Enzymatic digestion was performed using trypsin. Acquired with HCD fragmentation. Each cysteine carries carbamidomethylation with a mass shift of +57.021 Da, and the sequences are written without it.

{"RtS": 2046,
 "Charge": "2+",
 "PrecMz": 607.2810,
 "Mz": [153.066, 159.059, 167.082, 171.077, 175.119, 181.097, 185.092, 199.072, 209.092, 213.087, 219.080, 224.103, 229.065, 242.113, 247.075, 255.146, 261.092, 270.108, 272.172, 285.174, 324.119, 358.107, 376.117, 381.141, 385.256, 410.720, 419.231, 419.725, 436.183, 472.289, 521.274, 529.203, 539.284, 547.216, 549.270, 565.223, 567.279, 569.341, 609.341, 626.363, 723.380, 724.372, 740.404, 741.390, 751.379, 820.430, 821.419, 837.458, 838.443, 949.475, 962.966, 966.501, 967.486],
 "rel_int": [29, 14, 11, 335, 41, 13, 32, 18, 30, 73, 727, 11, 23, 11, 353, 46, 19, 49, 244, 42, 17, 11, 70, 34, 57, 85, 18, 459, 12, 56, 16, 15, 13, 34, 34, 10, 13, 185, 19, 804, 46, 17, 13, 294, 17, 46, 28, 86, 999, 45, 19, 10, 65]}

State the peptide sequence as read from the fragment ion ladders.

With m/z 607.2810 and charge 2+, the precursor has a neutral mass of 1212.547 Da.

y series from the C-terminal end, starting value H2O + H+ (19.018):
y1 175.119: +156.101 = R
y2 272.172: +97.053 = P
y3 385.256: +113.084 = L/I
y4 472.289: +87.033 = S
y5 569.341: +97.052 = P
y6 626.363: +57.022 = G
y7 741.390: +115.027 = possibly D
y8 838.443: +97.053 = P
y9 967.486: +129.043 = E
From the end of the y ladder to the whole peptide (MH+): 246.07 = a gap (could be D + M, in either order)

b series, read from the N-terminus, starting from a proton (1.007):
b2 247.075: +246.068 = a gap (could be D + M, in either order)
b3 376.117: +129.042 = E

Reading, N- to C-terminus: (246.068 Da)EP(115.027 Da)GPSLPR (unresolved stretches are given as masses). Any L could be I.

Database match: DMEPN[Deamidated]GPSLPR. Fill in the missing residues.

246.068 Da is DM, whose residues add up to 246.067.
115.027 Da is N[Deamidated], whose residues add up to 115.027.
The whole peptide comes to 1212.544 Da, against 1212.547 measured.

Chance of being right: 99%
Marked peaks: 167.082 internal PS-H2O | 175.119 y1+ | 185.092 internal PS | 213.087 internal PN[Deamidated] | 219.080 a2+ | 224.103 internal GPS-H2O | 229.065 b2-H2O+ | 242.113 internal GPS | 247.075 b2+ | 255.146 y2-NH3+ | 261.092 internal ME | 270.108 internal PN[Deamidated]G | 272.172 y2+ | 285.174 y5++ | 358.107 b3-H2O+ | 376.117 b3+ | 385.256 y3+ | 410.720 y8-H2O++ | 419.725 y8++ | 472.289 y4+ | 567.279 internal PN[Deamidated]GPSL | 569.341 y5+ | 609.341 y6-NH3+ | 626.363 y6+ | 723.380 y7-H2O+ | 741.390 y7+ | 820.430 y8-H2O+ | 821.419 y8-NH3+ | 838.443 y8+ | 949.475 y9-H2O+ | 967.486 y9+